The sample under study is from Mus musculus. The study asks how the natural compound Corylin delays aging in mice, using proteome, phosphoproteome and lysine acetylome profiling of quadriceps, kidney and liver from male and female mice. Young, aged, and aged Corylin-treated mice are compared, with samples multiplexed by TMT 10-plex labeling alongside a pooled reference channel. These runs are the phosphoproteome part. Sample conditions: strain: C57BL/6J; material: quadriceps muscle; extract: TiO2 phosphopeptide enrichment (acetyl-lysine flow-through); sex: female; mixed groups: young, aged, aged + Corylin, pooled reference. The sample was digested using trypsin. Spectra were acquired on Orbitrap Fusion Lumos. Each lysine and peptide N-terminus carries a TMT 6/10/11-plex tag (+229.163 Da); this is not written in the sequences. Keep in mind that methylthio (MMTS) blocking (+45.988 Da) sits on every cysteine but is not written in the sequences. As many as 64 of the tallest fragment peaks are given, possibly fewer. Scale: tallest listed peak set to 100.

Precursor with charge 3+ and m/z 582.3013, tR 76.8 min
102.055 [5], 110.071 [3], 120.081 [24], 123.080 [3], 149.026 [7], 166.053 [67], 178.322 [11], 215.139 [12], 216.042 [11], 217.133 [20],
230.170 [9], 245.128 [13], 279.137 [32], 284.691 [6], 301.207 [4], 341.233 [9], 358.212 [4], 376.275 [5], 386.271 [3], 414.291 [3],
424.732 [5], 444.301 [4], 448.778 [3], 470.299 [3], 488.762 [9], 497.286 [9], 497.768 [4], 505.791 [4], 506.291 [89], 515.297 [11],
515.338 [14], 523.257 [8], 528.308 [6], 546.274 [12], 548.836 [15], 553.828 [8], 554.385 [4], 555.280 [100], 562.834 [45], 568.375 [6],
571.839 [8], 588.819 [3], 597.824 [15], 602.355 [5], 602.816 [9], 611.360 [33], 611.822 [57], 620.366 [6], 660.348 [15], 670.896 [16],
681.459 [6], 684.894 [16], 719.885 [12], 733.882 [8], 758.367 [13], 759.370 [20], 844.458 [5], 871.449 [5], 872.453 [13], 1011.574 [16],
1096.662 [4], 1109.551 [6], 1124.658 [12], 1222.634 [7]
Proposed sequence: RLS[Phospho]LSQDLPFLM[Oxidation]
Confidence in the match: 98%
Could also be: nothing close
Formula: C72[13C]4H127N17[15N]O24PS
Intensity explained: 73%
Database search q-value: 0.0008
Protein's organism: Mus musculus
Precursor neutral mass: 1743.882 Da
Peptide ends: one end was not made by the enzyme
Explained peaks: y1-CH4SO 102.06 | F immonium 120.08 | y1 166.05 | y2-CH4SO 215.14 | internal PF-CO 217.13 | tag ion 230.17 | internal PF 245.13 | y2 279.14 | b3-H3PO4^2+ 284.69 | b4-H3PO4^2+ 341.23 | internal LPF 358.21 | b1 386.27 | b5-H2O^2+ 424.73 | b6-H3PO4^2+ 448.78 | b6-H2O^2+ 488.76 | b6^2+ 497.77 | b7-H3PO4^2+ 506.29 | y4 523.26 | b7-H2O^2+ 546.27 | b7^2+ 555.28 | b8-H3PO4^2+ 562.83 | b3-H3PO4 568.38 | b8-H2O^2+ 602.82 | b9-H3PO4^2+ 611.36 | b8^2+ 611.82 | b9^2+ 660.35 | b4-H3PO4 681.46 | b10-H3PO4^2+ 684.89 | b10^2+ 733.88 | b7-H3PO4 1011.57 | b7 1109.55 | b8-H3PO4 1124.66 | b8 1222.63